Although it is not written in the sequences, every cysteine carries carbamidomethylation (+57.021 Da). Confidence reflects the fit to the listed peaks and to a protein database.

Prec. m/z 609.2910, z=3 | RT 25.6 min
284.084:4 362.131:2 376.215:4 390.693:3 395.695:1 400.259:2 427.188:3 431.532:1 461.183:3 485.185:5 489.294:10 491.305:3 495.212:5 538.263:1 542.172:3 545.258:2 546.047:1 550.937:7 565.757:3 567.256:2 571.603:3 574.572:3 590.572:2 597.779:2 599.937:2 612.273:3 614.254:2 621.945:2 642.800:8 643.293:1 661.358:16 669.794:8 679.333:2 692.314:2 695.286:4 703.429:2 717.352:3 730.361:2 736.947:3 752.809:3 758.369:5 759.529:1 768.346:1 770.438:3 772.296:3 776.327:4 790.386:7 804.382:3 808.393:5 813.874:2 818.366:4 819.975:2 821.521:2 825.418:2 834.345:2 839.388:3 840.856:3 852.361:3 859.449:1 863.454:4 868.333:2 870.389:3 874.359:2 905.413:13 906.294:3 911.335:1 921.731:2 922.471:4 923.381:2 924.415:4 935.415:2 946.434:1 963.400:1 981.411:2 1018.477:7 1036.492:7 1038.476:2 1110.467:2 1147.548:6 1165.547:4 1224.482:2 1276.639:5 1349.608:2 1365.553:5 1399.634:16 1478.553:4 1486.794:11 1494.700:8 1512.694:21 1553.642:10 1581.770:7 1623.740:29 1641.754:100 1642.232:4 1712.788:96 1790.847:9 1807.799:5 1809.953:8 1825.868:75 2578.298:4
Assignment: LAELDHELDEGDITQK (almost certain, 99%)
Modifications: none; Chemical formula: C77H124N20O31; Calculated mass: 1824.8741 Da; Source protein: DMAP1-binding domain-containing protein (PDIGIT_LOCUS9829, A0A9W4XM67); Location: 13-28; Protein's organism: Periconia digitata
Annotated peaks: y3 = 376.22 | y4 = 489.29 | y6 = 661.36 | y7 = 790.39 | y7^2 = 395.70 | y8 = 905.41 | y10 = 1147.55 | y11^2 = 642.80 | y12 = 1399.63 | y13 = 1512.69 | y14 = 1641.75 | y15 = 1712.79 | y15^3 = 571.60 | b6 = 679.33 | b7 = 808.39 | b9 = 1036.49 | b10 = 1165.55 | y10-17^2 = 565.76 | y13-18 = 1494.70 | y14-18 = 1623.74 | b9-18 = 1018.48 | precursor = 1825.87

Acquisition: Taxon: Periconia digitata. Conditions of this sample: strain: Y3 (CNCM I-4278); material: mycelium. Cleaved with trypsin. Acquired on timsTOF Pro.